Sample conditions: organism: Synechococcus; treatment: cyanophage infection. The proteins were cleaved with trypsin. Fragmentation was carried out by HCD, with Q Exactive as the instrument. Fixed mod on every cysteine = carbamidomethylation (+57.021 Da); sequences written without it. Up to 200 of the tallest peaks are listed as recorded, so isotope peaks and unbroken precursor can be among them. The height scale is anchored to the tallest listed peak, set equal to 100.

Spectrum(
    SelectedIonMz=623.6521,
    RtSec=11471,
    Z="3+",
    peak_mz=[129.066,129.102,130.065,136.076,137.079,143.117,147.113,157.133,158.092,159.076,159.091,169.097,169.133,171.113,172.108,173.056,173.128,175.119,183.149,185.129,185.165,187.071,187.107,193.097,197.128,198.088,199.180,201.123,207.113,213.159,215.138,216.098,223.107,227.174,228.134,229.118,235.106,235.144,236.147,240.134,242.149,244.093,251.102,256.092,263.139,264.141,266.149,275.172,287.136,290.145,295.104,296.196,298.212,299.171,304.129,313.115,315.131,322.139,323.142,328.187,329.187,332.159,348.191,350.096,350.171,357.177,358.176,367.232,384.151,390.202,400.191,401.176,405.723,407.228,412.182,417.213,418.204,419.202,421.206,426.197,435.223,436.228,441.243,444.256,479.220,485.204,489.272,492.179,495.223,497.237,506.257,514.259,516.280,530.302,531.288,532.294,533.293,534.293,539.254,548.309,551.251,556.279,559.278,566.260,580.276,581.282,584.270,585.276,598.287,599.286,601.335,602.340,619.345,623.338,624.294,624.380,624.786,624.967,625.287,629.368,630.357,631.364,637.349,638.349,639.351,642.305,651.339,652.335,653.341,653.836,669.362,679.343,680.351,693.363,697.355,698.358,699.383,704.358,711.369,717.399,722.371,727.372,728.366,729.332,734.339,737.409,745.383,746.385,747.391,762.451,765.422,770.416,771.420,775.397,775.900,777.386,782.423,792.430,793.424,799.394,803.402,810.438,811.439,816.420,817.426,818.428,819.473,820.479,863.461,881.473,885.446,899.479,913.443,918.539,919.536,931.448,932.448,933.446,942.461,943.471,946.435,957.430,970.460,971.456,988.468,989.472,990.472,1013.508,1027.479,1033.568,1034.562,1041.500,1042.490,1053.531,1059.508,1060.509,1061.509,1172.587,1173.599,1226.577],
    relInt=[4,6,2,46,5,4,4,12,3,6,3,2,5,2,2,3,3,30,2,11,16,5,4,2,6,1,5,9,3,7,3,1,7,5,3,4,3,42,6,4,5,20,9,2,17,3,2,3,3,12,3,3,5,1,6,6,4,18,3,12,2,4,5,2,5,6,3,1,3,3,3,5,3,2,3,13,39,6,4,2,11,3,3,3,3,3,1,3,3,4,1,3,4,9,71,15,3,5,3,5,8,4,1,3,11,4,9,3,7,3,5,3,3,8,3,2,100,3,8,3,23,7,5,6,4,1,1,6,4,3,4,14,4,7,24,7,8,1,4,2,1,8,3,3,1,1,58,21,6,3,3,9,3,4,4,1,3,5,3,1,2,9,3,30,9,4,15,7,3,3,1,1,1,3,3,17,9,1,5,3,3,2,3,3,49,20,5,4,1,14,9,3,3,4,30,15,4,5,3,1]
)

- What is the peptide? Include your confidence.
  1) YVSYALLAGDAS[Formyl]VLQDR - probable, 90%

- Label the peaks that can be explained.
  531.288 [y4+]; 745.383 [y6+]; 988.468 [y9+]; 136.076 [Y immonium]; 235.144 [a2+]; 418.204 [y3+]; 816.420 [y7+]; 1059.508 [y10+]; 175.119 [y1+]; 697.355 [b6+]; 630.357 [y5+]; 746.385 [y6+ isotope]; 989.472 [y9+ isotope]; 244.093 [int(QD)]; 322.139 [int(SYA)]; 263.139 [b2+]; 931.448 [y8+]; 185.165 [int(VL-CO)]; 532.294 [y4+ isotope]; 1060.509 [y10+ isotope]; 679.343 [b6-H2O+]; 157.133 [int(AL-CO)]; 328.187 [int(S[Formyl]VL)]; 290.145 [y2+]; 185.129 [int(AL)]; 435.223 [int(SYAL)]; 810.438 [b7+]; 817.426 [y7+ isotope]; 251.102 [int(SY)]; 584.270 [b5+]; 932.448 [y8+ isotope]; 727.372 [y6-H2O+]; 698.358 [b6+ isotope]; 223.107 [int(SY-CO)]; 213.159 [int(VL)]; 631.364 [y5+ isotope]; 304.129 [int(SYA-H2O)]; 357.177 [int(LQD)]; 747.391 [y6+ 2nd isotope]; 159.076 [int(DA-CO)]; 236.147 [a2+ isotope]; 242.149 [int(LQ)]; 350.171 [b3+]; 792.430 [b7-H2O+]; 187.071 [int(DA)]; 401.176 [y3-NH3+]; 1172.587 [y11+]; 137.079 [Y immonium isotope]; 990.472 [y9+ 2nd isotope]; 348.191 [int(YAL)]; 298.212 [int(ALL)]; 227.174 [int(LL)]; 199.180 [int(LL-CO)]; 187.107 [int(VS)]; 332.159 [b3-H2O+]; 680.351 [b6-H2O+ isotope]; 315.131 [int(AGDA)]; 669.362 [a6+]; 421.206 [int(VSYA)]; 1061.509 [y10+ 2nd isotope]; 1053.531 [b10+]; 818.428 [y7+ 2nd isotope]; 129.066 [int(AG)]; 556.279 [a5+]; 207.113 [int(YA-CO)]; 811.439 [b7+ isotope]; 1173.599 [y11+ isotope]; 235.106 [int(YA)]; 1041.500 [y10-H2O+]; 264.141 [b2+ isotope]; 566.260 [b5-H2O+]; 514.259 [y4-NH3+]; 323.142 [int(SYA) isotope]; 971.456 [y9-H2O+ isotope]; 585.276 [b5+ isotope]; 173.056 [int(GD)]; 436.228 [int(SYAL) isotope]; 970.460 [y9-H2O+]; 881.473 [b8+]; 533.293 [y4+ 2nd isotope]; 158.092 [y1-NH3+]; 495.223 [b4-H2O+]; 400.191 [y3-H2O+]; 863.461 [b8-H2O+]; 266.149 [y4++]; 169.097 [int(VS-H2O)]; 329.187 [int(S[Formyl]VL) isotope]; 216.098 [int(QD-CO)]; 913.443 [y8-H2O+]; 799.394 [y7-NH3+]; 933.446 [y8+ 2nd isotope]

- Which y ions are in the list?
  y1, y2, y3, y4, y5, y6, y7, y8, y9, y10 and y11.